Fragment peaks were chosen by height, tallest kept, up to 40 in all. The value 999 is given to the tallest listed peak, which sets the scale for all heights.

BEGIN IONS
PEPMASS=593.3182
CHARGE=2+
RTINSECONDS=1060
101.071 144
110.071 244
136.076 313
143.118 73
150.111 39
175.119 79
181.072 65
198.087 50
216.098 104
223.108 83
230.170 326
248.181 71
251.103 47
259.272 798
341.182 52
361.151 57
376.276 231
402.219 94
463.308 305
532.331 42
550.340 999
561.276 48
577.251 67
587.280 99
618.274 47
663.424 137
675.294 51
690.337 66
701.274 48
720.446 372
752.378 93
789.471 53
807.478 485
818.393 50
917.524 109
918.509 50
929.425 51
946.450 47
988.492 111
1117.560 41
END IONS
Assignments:
550.340 → y(3)
807.478 → y(6)
720.446 → y(5)
230.170 → cleaved tag
136.076 → imm(Y)
463.308 → y(2)
376.276 → y(1)
101.071 → imm(Q)
663.424 → y(4)
917.524 → y(7)-H2O
216.098 → internal-SQ
223.108 → a(2)
361.151 → b(3)-H2O
789.471 → y(6)-H2O
918.509 → y(7)-NH3
198.087 → internal-SQ-H2O
251.103 → b(2)
532.331 → y(3)-H2O
Top candidate: YSQSGISSK(tmt) (0.99)
Modified residues: a TMT 6/10/11-plex tag on K9; Monoisotopic mass: 1184.6240 Da; Bonds covered: 7 of 8; Organism: Bacillus subtilis; Neutral mass: 1184.622 Da; Residues the ladder does not order: Y1-S2

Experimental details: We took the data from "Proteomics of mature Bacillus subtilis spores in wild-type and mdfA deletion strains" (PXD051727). The sample comes from Bacillus subtilis PY79. Sample details: strain: PY79; material: mature spores; extract: high pH reversed-phase peptide fraction; fraction: 2. The protease used was trypsin. Source instrument: Orbitrap Fusion.